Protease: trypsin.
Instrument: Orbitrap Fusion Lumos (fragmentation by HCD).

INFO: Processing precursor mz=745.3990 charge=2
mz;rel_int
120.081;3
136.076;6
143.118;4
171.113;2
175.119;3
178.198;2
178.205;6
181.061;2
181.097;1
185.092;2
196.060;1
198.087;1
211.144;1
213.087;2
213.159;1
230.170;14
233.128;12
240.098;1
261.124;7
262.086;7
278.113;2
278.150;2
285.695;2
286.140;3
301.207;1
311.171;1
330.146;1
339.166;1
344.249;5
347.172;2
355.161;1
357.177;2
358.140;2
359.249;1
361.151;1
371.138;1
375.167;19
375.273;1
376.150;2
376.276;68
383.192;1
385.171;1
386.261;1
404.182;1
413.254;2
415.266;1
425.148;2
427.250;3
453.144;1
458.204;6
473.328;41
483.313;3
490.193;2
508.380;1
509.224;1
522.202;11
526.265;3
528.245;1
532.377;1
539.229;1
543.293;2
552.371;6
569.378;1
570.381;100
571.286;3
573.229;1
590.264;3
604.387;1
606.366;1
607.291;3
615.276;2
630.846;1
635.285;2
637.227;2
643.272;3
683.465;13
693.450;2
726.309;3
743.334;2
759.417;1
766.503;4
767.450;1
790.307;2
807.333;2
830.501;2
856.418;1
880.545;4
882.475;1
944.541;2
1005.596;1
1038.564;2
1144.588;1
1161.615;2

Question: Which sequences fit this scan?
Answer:
#1 GLDPYNM[+15.9949]LPPK[+229.1629] (99%)

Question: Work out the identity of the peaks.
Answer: {"376.276": "y1 +K[+229.1629]", "473.328": "y2 +P", "570.381": "y3 +P", "683.465": "y4 +L", "830.501": "y5 +M[+15.9949]", "944.541": "y6 +N", "171.113": "b2 +GL", "286.140": "b3 +D", "383.192": "b4 +P", "807.333": "b7 +YNM[+15.9949]", "359.249": "y1-NH3", "552.371": "y3-H2O", "766.503": "y5-CH4SO", "880.545": "y6-CH4SO", "528.245": "b5-H2O", "643.272": "b6-NH3", "743.334": "b7-CH4SO", "790.307": "b7-NH3", "856.418": "b8-CH4SO", "143.118": "a2", "185.092": "DP-CO internal", "211.144": "LP internal", "213.087": "DP internal", "233.128": "PY-CO internal", "261.124": "PY internal", "262.086": "NM[+15.9949] internal", "278.113": "YN internal", "375.167": "PYN internal", "376.150": "DPY internal", "425.148": "YNM[+15.9949] internal", "490.193": "DPYN internal", "522.202": "PYNM[+15.9949] internal", "635.285": "PYNM[+15.9949]L internal", "136.076": "Y immonium", "230.170": "tag ion"}